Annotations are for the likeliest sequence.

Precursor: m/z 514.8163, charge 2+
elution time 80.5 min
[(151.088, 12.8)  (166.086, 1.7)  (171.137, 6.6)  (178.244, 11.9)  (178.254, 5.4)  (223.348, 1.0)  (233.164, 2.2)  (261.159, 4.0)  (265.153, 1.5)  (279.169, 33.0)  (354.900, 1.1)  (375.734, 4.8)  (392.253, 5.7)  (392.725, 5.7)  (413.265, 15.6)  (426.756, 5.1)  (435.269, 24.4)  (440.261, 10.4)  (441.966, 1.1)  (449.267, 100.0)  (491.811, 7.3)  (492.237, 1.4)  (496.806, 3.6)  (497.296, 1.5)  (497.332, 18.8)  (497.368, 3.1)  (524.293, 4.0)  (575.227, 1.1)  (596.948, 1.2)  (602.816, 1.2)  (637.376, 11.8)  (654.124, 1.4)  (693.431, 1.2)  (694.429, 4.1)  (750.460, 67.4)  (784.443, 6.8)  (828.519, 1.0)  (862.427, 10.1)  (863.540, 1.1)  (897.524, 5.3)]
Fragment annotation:
mz,ion
166.086,y1
261.159,y2-H2O
279.169,y2
375.734,b7++
392.253,y3
524.293,b5
637.376,b6
750.460,b7
863.540,b8
Putative peptide: NVGRPLLLF, probability 0.85; else GPRNVLLFL, probability 0.10
Mods: none; Molecular formula: C49H81N13O11; Calculated mass: 1027.6179 Da; Mass error: +0.2 ppm; Share of listed intensity explained: 33%; Cleavages seen: 4 of 8; Taxon: Homo sapiens; Residues the ladder does not order: N1-P5

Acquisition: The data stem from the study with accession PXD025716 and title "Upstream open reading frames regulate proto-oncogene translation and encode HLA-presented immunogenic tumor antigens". Sample from Homo sapiens. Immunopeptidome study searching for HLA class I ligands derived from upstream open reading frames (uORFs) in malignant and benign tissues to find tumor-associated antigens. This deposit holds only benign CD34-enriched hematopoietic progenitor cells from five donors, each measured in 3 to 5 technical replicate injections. Experimental condition: material: CD34-enriched hematopoietic progenitor cells from mobilized blood; clinical group: benign (no hematological malignancy); extract: HLA class I peptides (W6/32 immunoaffinity); method: nano-LC-MS/MS, Orbitrap Fusion Lumos, CID, positive. Prep note: protease digestion skipped. Method used for fragmentation: CID.